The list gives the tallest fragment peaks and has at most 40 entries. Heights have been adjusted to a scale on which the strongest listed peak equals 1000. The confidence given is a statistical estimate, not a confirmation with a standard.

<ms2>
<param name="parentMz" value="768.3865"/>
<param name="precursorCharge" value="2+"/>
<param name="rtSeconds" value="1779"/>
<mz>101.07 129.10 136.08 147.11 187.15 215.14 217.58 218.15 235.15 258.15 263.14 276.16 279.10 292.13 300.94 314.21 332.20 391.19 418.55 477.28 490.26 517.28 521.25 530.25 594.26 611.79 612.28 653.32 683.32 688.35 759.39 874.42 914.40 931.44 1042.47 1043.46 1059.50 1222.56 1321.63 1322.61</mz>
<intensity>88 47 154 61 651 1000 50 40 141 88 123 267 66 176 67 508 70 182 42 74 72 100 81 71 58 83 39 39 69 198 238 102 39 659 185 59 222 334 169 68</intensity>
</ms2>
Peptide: TIVYQGDAGNGQNAK - 0.99
Modified residues: none | Chemical formula: C64H102N20O24 | Monoisotopic mass: 1534.7376 Da | Intensity explained: 83% | From protein: Beta-hydroxyacid dehydrogenase (Acts on 3-hydroxypropionate with NADP) (ohaC, A0A1D2LZN7) | Taxon: Brochothrix thermosphacta | Residues the ladder does not order: T1-I2, G9-N10, G11-Q12
Peaks accounted for: 147.11 (y(1)); 218.15 (y(2)); 332.20 (y(3)); 517.28 (y(5)); 688.35 (y(7)); 759.39 (y(8)); 874.42 (y(9)); 931.44 (y(10)); 1059.50 (y(11)); 530.25 (y(11)(2+)); 1222.56 (y(12)); 611.79 (y(12)(2+)); 1321.63 (y(13)); 215.14 (b(2)); 314.21 (b(3)); 477.28 (b(4)); 129.10 (y(1)-H2O); 914.40 (y(10)-NH3); 1042.47 (y(11)-NH3); 521.25 (y(11)-H2O(2+)); 187.15 (a(2)); 235.15 (internal VY-CO); 263.14 (internal VY); 292.13 (internal YQ); 101.07 (immonium Q); 136.08 (immonium Y)

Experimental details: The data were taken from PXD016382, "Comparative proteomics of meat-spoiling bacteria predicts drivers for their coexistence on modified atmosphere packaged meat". Sample details: material: bacterial cells; medium: meat simulation medium; time: exponential growth phase. Proteins were proteolysed with trypsin. These are HCD spectra acquired on Q Exactive HF-X.